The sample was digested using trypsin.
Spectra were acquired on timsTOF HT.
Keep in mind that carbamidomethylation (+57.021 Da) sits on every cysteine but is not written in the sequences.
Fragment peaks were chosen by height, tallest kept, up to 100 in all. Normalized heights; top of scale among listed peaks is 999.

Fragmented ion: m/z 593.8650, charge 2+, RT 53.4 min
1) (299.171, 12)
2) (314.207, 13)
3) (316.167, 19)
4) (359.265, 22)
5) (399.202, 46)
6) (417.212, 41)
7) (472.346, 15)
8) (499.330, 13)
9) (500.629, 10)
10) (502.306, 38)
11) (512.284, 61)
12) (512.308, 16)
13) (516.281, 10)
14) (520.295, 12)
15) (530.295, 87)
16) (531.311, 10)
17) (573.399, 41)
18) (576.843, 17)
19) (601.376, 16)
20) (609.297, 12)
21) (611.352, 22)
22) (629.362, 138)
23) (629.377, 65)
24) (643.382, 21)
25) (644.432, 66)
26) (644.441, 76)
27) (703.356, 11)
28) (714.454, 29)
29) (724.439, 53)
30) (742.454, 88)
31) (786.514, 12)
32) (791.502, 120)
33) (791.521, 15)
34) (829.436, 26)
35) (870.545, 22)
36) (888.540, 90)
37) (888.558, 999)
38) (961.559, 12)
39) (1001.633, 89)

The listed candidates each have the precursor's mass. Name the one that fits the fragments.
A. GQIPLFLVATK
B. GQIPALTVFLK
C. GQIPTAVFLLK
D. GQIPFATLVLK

Option D. Looking at matched b and y ions, we get 4 for A, 4 for B, 4 for C and 8 for D.

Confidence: high
Matched peaks:
b3: 299.171
y6-NH3++: 314.207
internal PFA: 316.167
y3: 359.265
internal PFAT: 417.212
y4: 472.346
internal PFATL: 530.295
y5: 573.399
internal PFATLV: 629.362
y6: 644.432
y7: 791.502
y8-H2O: 870.545
y8: 888.558
y9: 1001.633